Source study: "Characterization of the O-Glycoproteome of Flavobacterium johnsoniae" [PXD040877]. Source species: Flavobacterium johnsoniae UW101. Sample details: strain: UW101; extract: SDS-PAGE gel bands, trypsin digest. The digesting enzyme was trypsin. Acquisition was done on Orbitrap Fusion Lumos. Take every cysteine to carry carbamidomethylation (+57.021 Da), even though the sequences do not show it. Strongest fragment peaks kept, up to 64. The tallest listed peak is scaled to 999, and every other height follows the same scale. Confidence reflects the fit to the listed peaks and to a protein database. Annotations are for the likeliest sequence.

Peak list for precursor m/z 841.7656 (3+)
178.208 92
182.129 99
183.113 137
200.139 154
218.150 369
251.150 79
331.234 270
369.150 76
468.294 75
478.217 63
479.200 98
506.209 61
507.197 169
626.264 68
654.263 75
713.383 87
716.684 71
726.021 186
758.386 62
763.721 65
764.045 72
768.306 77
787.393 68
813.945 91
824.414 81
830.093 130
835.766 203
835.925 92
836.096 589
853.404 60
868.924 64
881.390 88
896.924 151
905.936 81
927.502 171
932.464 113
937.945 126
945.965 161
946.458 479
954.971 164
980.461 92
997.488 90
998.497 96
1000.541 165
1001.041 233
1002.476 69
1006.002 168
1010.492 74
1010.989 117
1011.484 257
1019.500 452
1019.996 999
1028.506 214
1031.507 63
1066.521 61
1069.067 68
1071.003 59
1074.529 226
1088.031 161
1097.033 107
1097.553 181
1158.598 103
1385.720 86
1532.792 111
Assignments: y2 218.150; y3 331.234; y4 468.294; y17^2 1000.541; y18^2 1069.067; b9 997.488; b17^2 954.971; b18^2 1028.506; b19^2 1097.033; y2-H2O 200.139; b4-H2O 369.150; b5-H2O 506.209; b5-NH3 507.197; b6-NH3 654.263; b7-NH3 768.306; b8-NH3 881.390; b9-NH3 980.461; b16-NH3^2 896.924; b17-H2O^2 945.965; b17-NH3^2 946.458; b18-H2O^2 1019.500; b18-NH3^2 1019.996; b19-H2O^2 1088.031; precursor-H2O^3 835.766; precursor-NH3^3 836.096; HI internal 251.150; b9 M+1 998.497; y17^2 M+1 1001.041
Match: QSGNHFNIVENQLRDGVFHIAK
Estimated confidence: fairly confident
Elemental formula: C111H171N35O33
Precursor error: -1.1 ppm
Matched intensity: 61%
Protein match: Triosephosphate isomerase (tpiA, A5FE44)
Protein positions: 135-156
Species: Flavobacterium johnsoniae
Residues the ladder does not order: Q1-N4, F6-V9, E10-V17, A21-K22